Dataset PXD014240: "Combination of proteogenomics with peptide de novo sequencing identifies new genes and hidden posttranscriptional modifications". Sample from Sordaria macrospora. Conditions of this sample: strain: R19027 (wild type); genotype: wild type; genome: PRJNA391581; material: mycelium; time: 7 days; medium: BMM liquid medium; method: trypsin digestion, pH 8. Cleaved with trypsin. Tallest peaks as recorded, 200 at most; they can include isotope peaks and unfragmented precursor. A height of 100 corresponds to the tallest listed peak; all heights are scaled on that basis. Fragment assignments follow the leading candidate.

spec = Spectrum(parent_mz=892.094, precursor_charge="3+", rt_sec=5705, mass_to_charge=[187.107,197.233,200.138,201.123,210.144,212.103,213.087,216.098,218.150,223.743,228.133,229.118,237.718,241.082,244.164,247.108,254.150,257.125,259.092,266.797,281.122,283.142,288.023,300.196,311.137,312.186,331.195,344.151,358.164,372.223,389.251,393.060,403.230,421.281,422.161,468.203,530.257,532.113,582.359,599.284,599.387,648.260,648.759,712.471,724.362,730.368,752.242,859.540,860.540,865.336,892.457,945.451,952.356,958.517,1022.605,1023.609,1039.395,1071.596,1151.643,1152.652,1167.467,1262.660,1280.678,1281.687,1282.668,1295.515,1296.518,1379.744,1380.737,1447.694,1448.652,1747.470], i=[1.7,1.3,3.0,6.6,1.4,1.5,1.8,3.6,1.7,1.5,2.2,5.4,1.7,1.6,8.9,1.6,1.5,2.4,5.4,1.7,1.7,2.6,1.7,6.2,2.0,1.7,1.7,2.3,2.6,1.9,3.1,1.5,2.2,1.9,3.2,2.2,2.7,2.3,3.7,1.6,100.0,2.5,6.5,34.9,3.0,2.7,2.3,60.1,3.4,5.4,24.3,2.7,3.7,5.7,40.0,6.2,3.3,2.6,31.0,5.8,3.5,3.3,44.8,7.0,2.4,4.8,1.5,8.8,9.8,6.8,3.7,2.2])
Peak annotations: 389.251 y3 +TIR | 599.387 y5 +PL | 300.196 y5^2 | 712.471 y6 +I | 859.540 y7 +F | 1022.605 y8 +Y | 1151.643 y9 +E | 1280.678 y10 +E | 1379.744 y11 +V | 752.242 b4 | 865.336 b5 +L | 952.356 b6 +S | 1039.395 b7 +S | 1167.467 b8 +Q | 1295.515 b9 +Q | 372.223 y3-NH3 | 582.359 y5-NH3 | 1262.660 y10-H2O | 200.138 int QV-CO | 201.123 int LS | 216.098 int SQ | 228.133 int QV | 229.118 int VE | 241.082 int EE-H2O | 257.125 int QQ | 259.092 int EE | 283.142 int YF-CO | 311.137 int YF | 860.540 y7+i | 1023.609 y8+i | 1152.652 y9+i | 1281.687 y10+i | 1296.518 b9+i | 1380.737 y11+i
Leading candidate: IC(+305.07)TELSSQQVEEYFIPLTIR
Confidence in the match: 85%
Next best: nothing close
Modified residues: glutathionylation on C2
Chemical formula: C116H184N28O40S2
Theoretical neutral mass: 2673.2666 Da
Matched intensity: 78%
Bond coverage: 13 of 19
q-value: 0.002